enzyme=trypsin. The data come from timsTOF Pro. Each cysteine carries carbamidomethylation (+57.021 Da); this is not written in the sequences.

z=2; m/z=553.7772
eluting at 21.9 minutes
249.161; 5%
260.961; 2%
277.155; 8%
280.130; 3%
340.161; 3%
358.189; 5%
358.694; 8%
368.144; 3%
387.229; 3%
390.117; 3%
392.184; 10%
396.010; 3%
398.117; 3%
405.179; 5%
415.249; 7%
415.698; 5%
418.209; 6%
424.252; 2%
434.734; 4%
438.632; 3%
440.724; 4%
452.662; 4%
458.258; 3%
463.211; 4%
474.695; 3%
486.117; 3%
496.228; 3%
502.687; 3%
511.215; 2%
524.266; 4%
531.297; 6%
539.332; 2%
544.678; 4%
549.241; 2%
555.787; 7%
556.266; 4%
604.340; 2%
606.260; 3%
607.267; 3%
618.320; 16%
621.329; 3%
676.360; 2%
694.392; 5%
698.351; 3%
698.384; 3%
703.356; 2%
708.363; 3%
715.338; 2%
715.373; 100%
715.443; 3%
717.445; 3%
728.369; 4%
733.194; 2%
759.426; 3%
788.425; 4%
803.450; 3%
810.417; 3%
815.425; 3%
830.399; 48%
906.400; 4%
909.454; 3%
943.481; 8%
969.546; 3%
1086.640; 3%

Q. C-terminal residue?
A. The residue is arginine (R).

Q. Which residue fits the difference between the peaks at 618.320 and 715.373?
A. The peaks are 97.053 apart, matching proline (P) with residue mass 97.053.

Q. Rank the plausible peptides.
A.
* YLDPSIQDR - very strong

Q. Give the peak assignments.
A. y3 (418.209) | y4 (531.297) | y5 (618.320) | y6 (715.373) | y6++ (358.189) | y7 (830.399) | y7++ (415.698) | y8 (943.481) | b2 (277.155) | b3 (392.184) | y6-NH3 (698.351) | a2 (249.161)

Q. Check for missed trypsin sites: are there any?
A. Zero.

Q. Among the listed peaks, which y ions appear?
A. y3, y4, y5, y6, y7 and y8.

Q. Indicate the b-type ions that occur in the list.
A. b2 and b3.